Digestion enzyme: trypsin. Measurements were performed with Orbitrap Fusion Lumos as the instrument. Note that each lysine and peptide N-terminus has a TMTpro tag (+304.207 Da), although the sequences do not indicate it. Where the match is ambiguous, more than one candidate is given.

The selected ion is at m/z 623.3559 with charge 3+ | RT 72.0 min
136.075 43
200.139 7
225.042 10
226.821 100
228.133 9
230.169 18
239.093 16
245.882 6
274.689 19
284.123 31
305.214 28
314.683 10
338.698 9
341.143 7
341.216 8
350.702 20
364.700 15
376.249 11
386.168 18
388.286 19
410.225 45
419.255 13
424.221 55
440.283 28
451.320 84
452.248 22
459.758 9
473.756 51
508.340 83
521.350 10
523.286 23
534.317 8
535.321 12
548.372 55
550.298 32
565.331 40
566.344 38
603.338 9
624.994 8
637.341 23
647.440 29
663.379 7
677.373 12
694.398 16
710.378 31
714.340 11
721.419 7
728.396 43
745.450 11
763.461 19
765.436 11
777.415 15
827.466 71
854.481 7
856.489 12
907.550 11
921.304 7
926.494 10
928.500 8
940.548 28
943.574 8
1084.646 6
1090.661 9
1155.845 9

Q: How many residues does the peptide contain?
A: 10 amino acid residues.

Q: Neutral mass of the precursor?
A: Evaluating 3 × (m/z − 1.00728) gives 1867.046 Da.

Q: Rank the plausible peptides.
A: M(ox)LYVIYAQDK
How sure: high
Next best: n/a

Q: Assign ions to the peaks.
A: 136.075 (immonium Y), 305.214 (cleaved tag), 338.698 (y3-H2O++), 451.320 (y1), 452.248 (b1), 565.331 (b2), 566.344 (y2), 677.373 (y3-NH3), 694.398 (y3), 710.378 (b3-H2O), 728.396 (b3), 763.461 (b4-CH4SO), 765.436 (y4), 827.466 (b4), 928.500 (y5), 940.548 (b5)

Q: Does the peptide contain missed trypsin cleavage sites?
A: No site was missed.

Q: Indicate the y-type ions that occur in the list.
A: y1, y2, y3, y4 and y5.

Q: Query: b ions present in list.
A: b1, b2, b3, b4 and b5.

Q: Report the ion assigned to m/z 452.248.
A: The signal at m/z 452.248 is annotated b1: the first residue (M), charge 1+.